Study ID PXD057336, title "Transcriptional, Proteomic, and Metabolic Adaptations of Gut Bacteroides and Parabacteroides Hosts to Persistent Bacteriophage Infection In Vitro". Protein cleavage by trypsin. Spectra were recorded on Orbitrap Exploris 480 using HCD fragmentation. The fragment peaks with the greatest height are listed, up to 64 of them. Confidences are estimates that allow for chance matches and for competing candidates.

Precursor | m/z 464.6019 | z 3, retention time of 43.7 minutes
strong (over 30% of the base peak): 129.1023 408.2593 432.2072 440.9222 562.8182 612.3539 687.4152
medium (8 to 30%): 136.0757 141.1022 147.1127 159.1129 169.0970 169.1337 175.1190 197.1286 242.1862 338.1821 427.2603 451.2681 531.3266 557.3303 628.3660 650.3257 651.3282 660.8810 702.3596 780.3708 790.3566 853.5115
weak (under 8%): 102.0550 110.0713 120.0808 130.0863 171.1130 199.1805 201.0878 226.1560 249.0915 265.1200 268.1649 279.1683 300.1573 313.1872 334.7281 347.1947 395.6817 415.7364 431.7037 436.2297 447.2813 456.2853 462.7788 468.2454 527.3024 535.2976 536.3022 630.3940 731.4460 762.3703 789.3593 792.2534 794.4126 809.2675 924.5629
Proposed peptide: APVAEAPKAPIAEK
Confidence: 99%
Elemental formula: C63H106N16O19; Monoisotopic mass: 1390.7820 Da; Precursor mass error: +1.3 ppm; Share of listed intensity explained: 47%; Bond coverage: 10 of 13; Residues the ladder does not order: P7-K8, P10-I11, A12-E13
Labelled peaks: 129.1023 is y1-H2O+, 440.9222 is y13+++, 612.3539 is y12++, 562.8182 is y11++, 141.1022 is a2+, 169.0970 is b2+, 853.5115 is y8+, 147.1127 is y1+, 660.8810 is y13++, 557.3303 is y5+, 628.3660 is y6+, 427.2603 is y8++, 130.0863 is y1-NH3+, 462.7788 is y9++, 102.0550 is imm E, 279.1683 is y5++, 468.2454 is b5+, 347.1947 is y3+, 268.1649 is b3+, 300.1573 is int(VAE), 527.3024 is y10++